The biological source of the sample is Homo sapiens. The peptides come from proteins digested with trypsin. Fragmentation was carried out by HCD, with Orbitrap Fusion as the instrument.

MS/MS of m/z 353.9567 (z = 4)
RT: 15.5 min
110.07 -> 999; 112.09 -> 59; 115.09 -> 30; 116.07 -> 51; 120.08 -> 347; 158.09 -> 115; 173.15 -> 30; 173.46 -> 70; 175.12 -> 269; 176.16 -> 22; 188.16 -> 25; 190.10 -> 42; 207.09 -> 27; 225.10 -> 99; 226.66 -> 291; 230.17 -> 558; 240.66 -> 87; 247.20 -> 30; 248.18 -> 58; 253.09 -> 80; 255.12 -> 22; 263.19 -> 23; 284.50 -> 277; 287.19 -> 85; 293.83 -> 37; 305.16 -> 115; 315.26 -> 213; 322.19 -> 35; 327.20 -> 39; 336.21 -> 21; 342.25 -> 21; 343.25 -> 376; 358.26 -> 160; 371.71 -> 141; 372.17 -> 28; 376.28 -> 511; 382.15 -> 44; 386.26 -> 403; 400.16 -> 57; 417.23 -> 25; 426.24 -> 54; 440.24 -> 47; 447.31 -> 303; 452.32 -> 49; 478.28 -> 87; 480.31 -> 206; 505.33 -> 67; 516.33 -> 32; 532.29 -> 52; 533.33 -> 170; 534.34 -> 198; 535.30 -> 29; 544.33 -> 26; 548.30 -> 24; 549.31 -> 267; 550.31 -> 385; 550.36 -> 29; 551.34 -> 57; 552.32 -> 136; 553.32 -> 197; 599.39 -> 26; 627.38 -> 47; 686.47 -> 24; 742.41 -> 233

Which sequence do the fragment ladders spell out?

From precursor m/z 353.9567 and charge 4+, the neutral mass comes to 1411.798 Da.

Stepping through the y ions from the C-terminus, beginning from water plus a proton (19.018):
y1 376.28: +357.26 = K(+229.16)
y2 447.31: +71.03 = A
y3 534.34: +87.03 = S
From the last y ion to the intact peptide (MH+): 878.46 = a gap (residues unknown)

Here is the b series, read from the N-terminus and starting from a proton (1.007):
b1 343.25: +342.24 = L/I with the terminal +229.16
b2 480.31: +137.06 = H
b3 627.38: +147.07 = F
b4 742.41: +115.03 = D

From b 742.41, y 534.34 and the neutral mass: 137.06 = H

matched_peptide = [+229.1629]-LHFDHSAK[+229.1629]; calculated_mass = 1411.798 Da. These steps cannot tell L from I.

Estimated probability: 99%
Assignments: 376.28 (y1 +K[+229.1629]), 447.31 (y2 +A), 534.34 (y3 +S), 336.21 (y4++ +H), 343.25 (b1 +[+229.1629]-L), 480.31 (b2 +H), 240.66 (b2++), 627.38 (b3 +F), 742.41 (b4 +D), 371.71 (b4++), 440.24 (b5++ +H), 293.83 (b5+++), 358.26 (y1-H2O), 516.33 (y3-H2O), 327.20 (y4-H2O++), 315.26 (a1), 452.32 (a2), 599.39 (a3), 207.09 (int(HS-H2O)), 225.10 (int(HS)), 253.09 (int(DH)), 400.16 (int(HFD)), 110.07 (immonium H), 120.08 (immonium F), 230.17 (cleaved tag)